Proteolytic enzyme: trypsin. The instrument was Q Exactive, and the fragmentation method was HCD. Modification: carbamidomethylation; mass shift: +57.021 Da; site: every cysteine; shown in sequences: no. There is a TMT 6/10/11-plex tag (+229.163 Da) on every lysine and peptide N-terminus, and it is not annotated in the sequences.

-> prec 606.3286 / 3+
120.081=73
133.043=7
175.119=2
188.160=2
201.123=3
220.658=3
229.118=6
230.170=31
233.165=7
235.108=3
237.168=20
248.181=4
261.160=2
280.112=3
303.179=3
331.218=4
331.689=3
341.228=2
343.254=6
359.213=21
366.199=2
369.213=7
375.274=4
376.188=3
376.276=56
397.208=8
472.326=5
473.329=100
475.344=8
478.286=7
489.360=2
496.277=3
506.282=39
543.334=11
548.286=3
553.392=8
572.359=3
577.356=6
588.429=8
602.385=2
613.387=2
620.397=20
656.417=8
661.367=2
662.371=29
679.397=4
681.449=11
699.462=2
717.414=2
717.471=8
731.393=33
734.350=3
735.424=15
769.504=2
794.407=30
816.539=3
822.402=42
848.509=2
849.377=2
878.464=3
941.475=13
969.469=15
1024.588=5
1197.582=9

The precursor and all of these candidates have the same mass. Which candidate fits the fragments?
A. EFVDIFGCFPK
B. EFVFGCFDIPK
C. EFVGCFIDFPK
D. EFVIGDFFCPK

Selected: C, EFVGCFIDFPK.

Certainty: very strong, 99%
Fragment assignments: 120.081 immonium F, 133.043 immonium C(cam), 201.123 internal ID-28, 229.118 internal ID, 230.170 cleaved tag, 233.165 internal FI-28, 237.168 y2^2, 261.160 internal FI, 331.218 a1, 359.213 b1, 376.188 internal FID, 376.276 y1, 473.329 y2, 478.286 a2, 506.282 b2, 577.356 a3, 602.385 y3-18, 620.397 y3, 662.371 b4, 717.414 y4-18, 735.424 y4, 794.407 a5, 822.402 b5, 848.509 y5, 941.475 a6, 969.469 b6, 1197.582 b8